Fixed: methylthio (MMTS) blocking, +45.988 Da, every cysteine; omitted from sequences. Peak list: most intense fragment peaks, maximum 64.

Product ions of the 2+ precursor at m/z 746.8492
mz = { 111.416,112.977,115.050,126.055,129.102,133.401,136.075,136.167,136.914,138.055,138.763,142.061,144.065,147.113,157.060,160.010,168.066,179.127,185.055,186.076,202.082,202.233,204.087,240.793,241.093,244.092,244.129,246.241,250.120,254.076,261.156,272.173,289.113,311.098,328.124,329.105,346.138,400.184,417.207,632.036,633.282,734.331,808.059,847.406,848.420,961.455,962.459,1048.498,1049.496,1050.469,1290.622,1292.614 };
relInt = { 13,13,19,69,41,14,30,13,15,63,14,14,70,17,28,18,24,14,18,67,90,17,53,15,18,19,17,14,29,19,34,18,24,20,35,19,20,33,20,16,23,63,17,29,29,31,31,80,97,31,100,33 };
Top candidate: SNSGVSNITNEENK
P(correct): 0.99
Mods: none
Chemical formula: C58H97N19O27
Monoisotopic mass: 1491.6801 Da
Mass error: +2.5 ppm
Share of listed intensity explained: 40%
Species: Diaphorina citri
Order not fixed by the main ion series: S1-N2, N10-E12
Fragment annotation:
y1-H2O: 129.102
y1: 147.113
b2-NH3: 185.055
b2: 202.082
y2-NH3: 244.129
y2: 261.156
b3: 289.113
b4-H2O: 328.124
b4-NH3: 329.105
b4: 346.138
y5: 633.282
y6: 734.331
y7: 847.406
y8: 961.455
y8 13C: 962.459
y9: 1048.498
y9 13C: 1049.496

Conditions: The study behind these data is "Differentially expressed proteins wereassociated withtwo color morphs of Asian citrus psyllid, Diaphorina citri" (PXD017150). The sample was obtained from Diaphorina citri. Whole psyllids cryoground, TCA/acetone precipitation, urea/TEAB resuspension, DTT reduction, MMTS alkylation, trypsin digestion, MCX SPE cleanup; LC-MS/MS on a Q Exactive. Cleaved with trypsin. Measurements were performed with Q Exactive as the instrument.